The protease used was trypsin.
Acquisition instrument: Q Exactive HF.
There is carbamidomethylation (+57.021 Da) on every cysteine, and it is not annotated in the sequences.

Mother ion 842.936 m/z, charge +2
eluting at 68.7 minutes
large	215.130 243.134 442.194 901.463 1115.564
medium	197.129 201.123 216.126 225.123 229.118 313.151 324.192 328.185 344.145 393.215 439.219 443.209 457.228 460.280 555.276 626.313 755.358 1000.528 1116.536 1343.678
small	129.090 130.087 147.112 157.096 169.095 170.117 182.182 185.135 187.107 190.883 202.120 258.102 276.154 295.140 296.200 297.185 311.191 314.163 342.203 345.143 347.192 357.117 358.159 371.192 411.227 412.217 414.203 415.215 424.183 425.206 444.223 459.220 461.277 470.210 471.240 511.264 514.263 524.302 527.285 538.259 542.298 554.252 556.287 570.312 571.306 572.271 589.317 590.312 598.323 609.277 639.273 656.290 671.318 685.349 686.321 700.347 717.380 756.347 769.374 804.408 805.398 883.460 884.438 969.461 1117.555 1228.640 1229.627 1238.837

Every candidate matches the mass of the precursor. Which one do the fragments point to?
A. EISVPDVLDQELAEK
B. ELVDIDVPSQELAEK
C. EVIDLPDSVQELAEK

B, which is ELVDIDVPSQELAEK. Matches among the b and y ions: 7 for A, 17 for B and 13 for C.

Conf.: confident, 99%
Ion assignments: 901.463 [y8], 243.134 [b2], 442.194 [internal-PSQE], 1115.564 [y10], 439.219 [b4-H2O], 344.145 [internal-DID], 457.228 [b4], 324.192 [b3-H2O], 1000.528 [y9], 197.129 [internal-VP], 626.313 [internal-PSQELA], 555.276 [internal-PSQEL], 229.118 [internal-DI], 201.123 [internal-DI-CO], 460.280 [y4], 225.123 [b2-H2O], 313.151 [internal-PSQ], 1343.678 [y12], 328.185 [internal-LVD], 1228.640 [y11], 347.192 [y3], 295.140 [internal-PSQ-H2O], 804.408 [y7], 342.203 [b3], 589.317 [y5], 883.460 [y8-H2O], 884.438 [y8-NH3], 345.143 [internal-SQE], 685.349 [b6], 717.380 [y6], 571.306 [y5-H2O], 276.154 [y2], 147.112 [y1], 700.347 [y6-NH3], 412.217 [internal-VPSQ], 371.192 [internal-QEL], 130.087 [y1-NH3], 570.312 [b5]